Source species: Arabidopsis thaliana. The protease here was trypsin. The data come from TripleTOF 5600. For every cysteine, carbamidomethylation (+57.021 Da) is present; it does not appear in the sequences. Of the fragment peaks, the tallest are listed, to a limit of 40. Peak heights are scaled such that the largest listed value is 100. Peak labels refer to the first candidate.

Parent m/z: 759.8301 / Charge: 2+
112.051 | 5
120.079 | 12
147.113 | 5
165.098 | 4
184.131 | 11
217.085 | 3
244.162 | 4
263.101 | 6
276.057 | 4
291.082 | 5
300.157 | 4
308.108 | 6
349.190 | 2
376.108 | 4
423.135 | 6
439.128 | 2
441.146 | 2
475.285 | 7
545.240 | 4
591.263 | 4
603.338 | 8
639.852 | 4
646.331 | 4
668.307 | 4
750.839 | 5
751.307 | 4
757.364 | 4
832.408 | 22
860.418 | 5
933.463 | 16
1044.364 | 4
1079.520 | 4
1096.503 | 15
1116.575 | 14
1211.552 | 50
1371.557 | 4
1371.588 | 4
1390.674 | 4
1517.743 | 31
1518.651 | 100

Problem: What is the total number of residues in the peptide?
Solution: The peptide is 12 residues long.

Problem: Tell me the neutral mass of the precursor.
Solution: Subtract 1.00728 from the m/z and multiply the result by 2: 1517.646 Da.

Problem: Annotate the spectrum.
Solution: F immonium (120.08) | y1 (147.11) | b2 (308.11) | b3 (423.14) | int(CDY) (439.13) | y4 (475.29) | y5 (603.34) | prec-H2O(2+) (750.84) | prec-NH3(2+) (751.31) | y7 (832.41) | y8 (933.46) | b8 (1044.36) | y9-NH3 (1079.52) | y10 (1211.55) | y11 (1371.59) | prec (1518.65)

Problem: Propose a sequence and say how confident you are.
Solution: FCDYTNDQTNLK
Match confidence: 99%

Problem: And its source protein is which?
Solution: Thylakoid lumenal 17.4 kDa protein, chloroplastic (TL17, P81760), residues 116 to 127 (not unique: other genes encoding it, 3).

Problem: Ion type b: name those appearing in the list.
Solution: b2, b3 and b8.